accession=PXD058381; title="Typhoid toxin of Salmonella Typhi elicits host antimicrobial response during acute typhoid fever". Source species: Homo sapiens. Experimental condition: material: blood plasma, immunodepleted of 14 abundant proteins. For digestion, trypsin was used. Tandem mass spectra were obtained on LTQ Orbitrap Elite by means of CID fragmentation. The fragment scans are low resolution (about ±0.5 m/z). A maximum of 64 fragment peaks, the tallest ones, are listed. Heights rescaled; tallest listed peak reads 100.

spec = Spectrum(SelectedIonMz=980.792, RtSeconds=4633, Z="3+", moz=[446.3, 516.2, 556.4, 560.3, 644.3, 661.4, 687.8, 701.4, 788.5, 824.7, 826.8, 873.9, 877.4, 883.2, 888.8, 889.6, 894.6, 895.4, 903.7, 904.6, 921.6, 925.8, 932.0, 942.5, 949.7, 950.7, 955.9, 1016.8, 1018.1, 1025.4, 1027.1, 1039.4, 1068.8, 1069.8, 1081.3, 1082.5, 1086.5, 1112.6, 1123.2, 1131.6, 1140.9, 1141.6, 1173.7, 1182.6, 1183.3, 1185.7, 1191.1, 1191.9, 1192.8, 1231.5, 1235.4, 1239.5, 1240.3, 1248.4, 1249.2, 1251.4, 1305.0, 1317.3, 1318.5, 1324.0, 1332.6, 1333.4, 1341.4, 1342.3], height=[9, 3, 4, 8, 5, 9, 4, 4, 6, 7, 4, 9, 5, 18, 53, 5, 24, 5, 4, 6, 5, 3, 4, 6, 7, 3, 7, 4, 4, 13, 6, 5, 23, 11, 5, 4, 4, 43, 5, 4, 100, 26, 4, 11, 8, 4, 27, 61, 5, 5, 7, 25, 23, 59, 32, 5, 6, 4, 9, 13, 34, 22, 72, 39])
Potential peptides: {"C(cam)VWNTGSSQC(cam)ISWALATDEQEEKLK": "90%"}
Modifications: carbamidomethylation on C1 and carbamidomethylation on C10
Formula: C125H194N34O44S2
Calculated mass: 2939.3430 Da
Source protein: Attractin (ATRN, O75882)
Protein positions: 666-690
Neutral mass: 2939.354 Da
Residues the ladder does not order: C1-V2, G6-S7, Q9-I11, S12-D18, E19-K25
Ion assignments: y7 at 903.7 | y14^2+ at 824.7 | y17^2+ at 1025.4 | y18^2+ at 1068.8 | y20^2+ at 1140.9 | y21^2+ at 1191.1 | y22^2+ at 1248.4 | y23^3+ at 894.6 | b3 at 446.3 | b4 at 560.3 | b5 at 661.4 | y10-17 at 1173.7 | y22-18^2+ at 1239.5 | b6-17 at 701.4 | y21-18^2+ or y21-17^2+ at 1182.6 | y23^2+ or b23^2+ at 1341.4